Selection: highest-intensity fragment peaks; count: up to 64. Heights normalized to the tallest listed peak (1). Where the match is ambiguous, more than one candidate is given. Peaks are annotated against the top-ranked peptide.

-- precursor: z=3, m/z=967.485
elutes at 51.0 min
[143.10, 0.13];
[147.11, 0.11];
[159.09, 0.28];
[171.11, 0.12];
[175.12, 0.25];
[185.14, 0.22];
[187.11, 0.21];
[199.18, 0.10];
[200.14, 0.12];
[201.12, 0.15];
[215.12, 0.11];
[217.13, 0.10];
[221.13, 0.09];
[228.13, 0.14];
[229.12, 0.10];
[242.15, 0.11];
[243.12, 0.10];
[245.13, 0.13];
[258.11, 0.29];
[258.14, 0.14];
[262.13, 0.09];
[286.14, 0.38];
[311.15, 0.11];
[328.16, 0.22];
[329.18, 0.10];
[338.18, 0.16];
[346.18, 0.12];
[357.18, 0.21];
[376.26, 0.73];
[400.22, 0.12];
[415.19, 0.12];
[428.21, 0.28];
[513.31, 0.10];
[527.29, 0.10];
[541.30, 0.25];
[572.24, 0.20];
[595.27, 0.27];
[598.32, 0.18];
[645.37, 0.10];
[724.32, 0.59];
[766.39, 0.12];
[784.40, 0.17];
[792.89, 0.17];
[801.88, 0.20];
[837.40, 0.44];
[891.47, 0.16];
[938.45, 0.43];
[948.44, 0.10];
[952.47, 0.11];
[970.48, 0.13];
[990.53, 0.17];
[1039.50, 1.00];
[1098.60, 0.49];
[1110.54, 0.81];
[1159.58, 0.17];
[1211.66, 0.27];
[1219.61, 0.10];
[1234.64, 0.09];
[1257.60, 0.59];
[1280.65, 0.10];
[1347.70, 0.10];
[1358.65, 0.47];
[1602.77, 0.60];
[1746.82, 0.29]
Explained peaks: y8 (1039.50); y9 (1110.54); y13 (1602.77); y5 (724.32); y10 (1257.60); y11 (1358.65); y6 (837.40); y7 (938.45); int. ADV (286.14); b3 (258.11); y15 (1746.82); b5 (428.21); immonium W (159.09); y4 (595.27); b6 (541.30); y1 (175.12); int. PFT-18 (328.16); b4 (357.18); y13^2 (801.88); b7 (598.32); b8 (784.40); y13-18^2 (792.89); y2 (338.18); int. SVA (258.14); b10 (970.48); int. PF (245.13); int. VA (171.11); b8-18 (766.39); int. PFT (346.18); int. ALG (242.15); b10-18 (952.47); a4 (329.18); int. PF-28 (217.13); b14-18 (1280.65)
Putative IDs:
1. AADVALGWSVALGSPFTFATTLEQEYR - almost certain, 99%
Mods: none | Formula: C133H198N32O41 | Theoretical neutral mass: 2899.4392 Da | From protein: Ketol-acid reductoisomerase, chloroplastic (At3g58610, Q05758) | Species: Arabidopsis thaliana | Residues whose order the peaks leave open: A1-D3, S9-V10, A11-L12, G13-S14, P15-F16, Q24-E25

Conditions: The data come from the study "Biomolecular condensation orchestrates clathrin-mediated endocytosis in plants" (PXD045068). Sample species: Arabidopsis thaliana. Conditions of this sample: strain: PSB-D; material: cell suspension culture. Peptides were produced with trypsin as the protease. Data acquired on Q Exactive.